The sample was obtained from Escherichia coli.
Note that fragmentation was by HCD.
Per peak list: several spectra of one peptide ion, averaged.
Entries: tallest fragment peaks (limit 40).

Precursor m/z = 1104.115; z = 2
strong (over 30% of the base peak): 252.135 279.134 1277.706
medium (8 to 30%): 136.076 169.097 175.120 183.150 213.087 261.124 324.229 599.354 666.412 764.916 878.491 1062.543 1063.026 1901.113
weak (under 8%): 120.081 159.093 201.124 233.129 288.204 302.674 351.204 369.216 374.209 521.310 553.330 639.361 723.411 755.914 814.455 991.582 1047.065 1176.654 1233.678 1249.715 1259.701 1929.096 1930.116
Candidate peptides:
- RPLWLPDIAGGTPATVLGIPY (confidence 90%)
Modified residues: none | Elemental formula: C105H163N25O27 | Matched intensity: 63% | Bonds covered: 8 of 20 | Stretches of unproven order: R1-W4, P6-D7, A9-G11, P13-A14, T15-I19, P20-Y21
Peak assignments: 279.13 is y2; 553.33 is b4; 666.41 is b5; 878.49 is b7; 991.58 is b8; 1176.65 is b11; 1277.71 is b12; 639.36 is b12^2+; 723.41 is b14^2+; 1929.10 is b19; 261.12 is y2-H2O; 374.21 is y3-H2O; 1259.70 is b12-H2O; 764.92 is b15-H2O^2+; 814.46 is b16-H2O^2+; 1249.72 is a12; 1901.11 is a19; 169.10 is int. PA; 201.12 is int. TV; 213.09 is int. PD; 369.22 is int. PATV; 136.08 is imm Y; 159.09 is imm W; 1930.12 is b19 isotope